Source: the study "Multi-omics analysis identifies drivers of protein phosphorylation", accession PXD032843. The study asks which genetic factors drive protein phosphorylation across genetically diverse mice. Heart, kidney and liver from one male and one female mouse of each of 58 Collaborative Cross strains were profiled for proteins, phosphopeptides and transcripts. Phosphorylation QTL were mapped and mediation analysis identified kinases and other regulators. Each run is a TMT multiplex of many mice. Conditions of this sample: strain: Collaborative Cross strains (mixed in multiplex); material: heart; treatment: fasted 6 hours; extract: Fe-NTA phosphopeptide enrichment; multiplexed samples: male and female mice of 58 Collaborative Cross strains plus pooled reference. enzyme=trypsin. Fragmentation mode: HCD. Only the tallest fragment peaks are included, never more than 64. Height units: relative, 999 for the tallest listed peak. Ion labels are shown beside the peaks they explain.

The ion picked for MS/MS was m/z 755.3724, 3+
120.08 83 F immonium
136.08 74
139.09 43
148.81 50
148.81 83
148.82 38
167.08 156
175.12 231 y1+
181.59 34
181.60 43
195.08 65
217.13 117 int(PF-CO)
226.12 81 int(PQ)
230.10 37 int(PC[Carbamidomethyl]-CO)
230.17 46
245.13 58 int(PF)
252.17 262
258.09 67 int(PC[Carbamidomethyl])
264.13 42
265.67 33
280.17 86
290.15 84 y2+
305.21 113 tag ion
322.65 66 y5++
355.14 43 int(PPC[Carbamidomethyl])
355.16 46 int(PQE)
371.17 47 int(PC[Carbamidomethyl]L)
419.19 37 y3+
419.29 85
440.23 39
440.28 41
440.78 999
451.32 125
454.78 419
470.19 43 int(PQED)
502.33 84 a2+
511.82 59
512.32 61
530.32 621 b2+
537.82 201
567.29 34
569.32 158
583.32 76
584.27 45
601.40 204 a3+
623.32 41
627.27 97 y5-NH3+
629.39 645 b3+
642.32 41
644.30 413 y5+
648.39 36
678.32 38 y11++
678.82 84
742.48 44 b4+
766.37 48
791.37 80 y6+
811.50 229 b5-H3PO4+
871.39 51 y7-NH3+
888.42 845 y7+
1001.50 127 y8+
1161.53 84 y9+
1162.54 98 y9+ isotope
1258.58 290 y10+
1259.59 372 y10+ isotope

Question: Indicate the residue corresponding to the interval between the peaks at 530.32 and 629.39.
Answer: The gap amounts to 99.07; the matching residue is valine (V) at residue mass 99.07.

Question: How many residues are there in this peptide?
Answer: It contains 16 residues.

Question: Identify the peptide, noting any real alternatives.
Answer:
1) [TMTpro]-PQVLS[Phospho]PPC[Carbamidomethyl]LPFPQEDR [99%]

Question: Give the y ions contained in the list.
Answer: y1, y2, y3, y5, y6, y7, y8, y9, y10 and y11.